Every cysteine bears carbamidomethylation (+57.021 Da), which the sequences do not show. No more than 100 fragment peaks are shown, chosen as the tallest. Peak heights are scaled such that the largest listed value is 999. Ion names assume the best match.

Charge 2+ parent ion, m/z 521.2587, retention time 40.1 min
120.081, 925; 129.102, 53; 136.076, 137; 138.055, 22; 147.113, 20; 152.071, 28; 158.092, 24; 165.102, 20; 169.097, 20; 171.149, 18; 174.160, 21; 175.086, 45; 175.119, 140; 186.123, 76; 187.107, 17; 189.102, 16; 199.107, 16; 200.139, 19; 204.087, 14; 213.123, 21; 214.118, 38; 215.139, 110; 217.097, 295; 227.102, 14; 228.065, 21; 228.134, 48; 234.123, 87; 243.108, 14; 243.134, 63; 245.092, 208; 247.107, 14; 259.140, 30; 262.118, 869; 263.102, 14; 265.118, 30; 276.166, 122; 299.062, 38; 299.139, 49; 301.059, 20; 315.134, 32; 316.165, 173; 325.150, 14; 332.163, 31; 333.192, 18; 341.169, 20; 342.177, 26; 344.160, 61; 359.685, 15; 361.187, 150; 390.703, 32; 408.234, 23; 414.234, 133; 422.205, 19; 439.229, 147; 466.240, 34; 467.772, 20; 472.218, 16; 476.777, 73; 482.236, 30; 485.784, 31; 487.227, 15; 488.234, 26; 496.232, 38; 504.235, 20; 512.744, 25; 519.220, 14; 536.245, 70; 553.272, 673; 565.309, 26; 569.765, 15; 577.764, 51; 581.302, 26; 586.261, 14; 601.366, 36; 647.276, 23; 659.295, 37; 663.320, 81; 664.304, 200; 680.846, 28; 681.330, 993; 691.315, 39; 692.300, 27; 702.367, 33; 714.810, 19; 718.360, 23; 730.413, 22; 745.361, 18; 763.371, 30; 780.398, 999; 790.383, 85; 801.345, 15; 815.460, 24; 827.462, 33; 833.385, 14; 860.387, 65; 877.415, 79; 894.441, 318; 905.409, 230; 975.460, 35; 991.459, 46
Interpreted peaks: 120.08 [imm. F]; 136.08 [imm. Y]; 158.09 [y1-NH3]; 175.12 [y1]; 186.12 [int NV-CO]; 200.14 [int VQ-CO]; 214.12 [int NV]; 228.13 [int VQ]; 234.12 [a2]; 243.11 [int QN]; 245.09 [b2-NH3]; 247.11 [int YT-H2O]; 259.14 [y2-NH3]; 262.12 [b2]; 265.12 [int YT]; 276.17 [y2]; 332.16 [y5-H2O^2]; 333.19 [a3]; 341.17 [y5^2]; 342.18 [int NVQ]; 344.16 [b3-NH3]; 361.19 [b3]; 390.70 [y6^2]; 422.21 [y3-NH3]; 439.23 [y3]; 472.22 [b4-NH3]; 512.74 [prec-NH3^2]; 536.25 [y4-NH3]; 553.27 [y4]; 586.26 [b5-NH3]; 663.32 [y5-H2O]; 664.30 [y5-NH3]; 681.33 [y5]; 763.37 [y6-NH3]; 780.40 [y6]; 877.42 [y7-NH3]; 894.44 [y7]
First choice: FNVQNYTR, probability 99%
PTMs: none
Chemical formula: C46H68N14O14
Precursor error: -1.1 ppm
Explained intensity: 72%
Protein: Small ribosomal subunit protein uS14B (rpsZ, Q88XX3)
Location: 16-23

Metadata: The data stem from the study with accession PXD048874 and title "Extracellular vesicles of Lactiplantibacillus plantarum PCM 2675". The sample: organism: Lactiplantibacillus plantarum; strain: PCM 2675; material: extracellular vesicles; medium: MRS agar. The proteins had been digested by trypsin. The instrument was Q Exactive HF.